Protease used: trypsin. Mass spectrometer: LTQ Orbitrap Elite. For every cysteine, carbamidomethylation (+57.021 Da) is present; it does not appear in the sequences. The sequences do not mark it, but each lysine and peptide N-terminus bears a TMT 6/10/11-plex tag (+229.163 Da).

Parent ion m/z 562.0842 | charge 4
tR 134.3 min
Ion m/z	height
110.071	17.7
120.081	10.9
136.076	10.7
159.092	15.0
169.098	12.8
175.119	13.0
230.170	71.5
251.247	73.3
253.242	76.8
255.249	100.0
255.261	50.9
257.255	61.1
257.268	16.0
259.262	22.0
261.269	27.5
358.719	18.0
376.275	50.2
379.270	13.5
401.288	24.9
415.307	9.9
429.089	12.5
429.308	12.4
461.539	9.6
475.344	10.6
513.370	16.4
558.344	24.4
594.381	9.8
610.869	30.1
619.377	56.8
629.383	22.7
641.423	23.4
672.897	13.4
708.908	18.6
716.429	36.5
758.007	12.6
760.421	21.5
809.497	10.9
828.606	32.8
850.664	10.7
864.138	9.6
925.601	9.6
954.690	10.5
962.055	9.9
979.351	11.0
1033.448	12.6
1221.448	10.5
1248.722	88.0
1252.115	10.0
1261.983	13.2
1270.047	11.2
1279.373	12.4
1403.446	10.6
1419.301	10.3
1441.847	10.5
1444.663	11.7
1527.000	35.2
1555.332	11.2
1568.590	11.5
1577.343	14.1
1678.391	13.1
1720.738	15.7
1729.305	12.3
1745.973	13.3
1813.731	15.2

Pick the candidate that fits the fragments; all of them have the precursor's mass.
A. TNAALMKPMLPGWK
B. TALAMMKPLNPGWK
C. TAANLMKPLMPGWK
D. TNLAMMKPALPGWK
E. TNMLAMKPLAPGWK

D; TNLAMMKPALPGWK.

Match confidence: 99%
Assigned peaks:
159.092,imm(W)
230.170,cleaved tag
358.719,y4²⁺
376.275,y1
558.344,b3
619.377,y3
629.383,b4
708.908,b9²⁺
716.429,y4
760.421,b5
1248.722,b7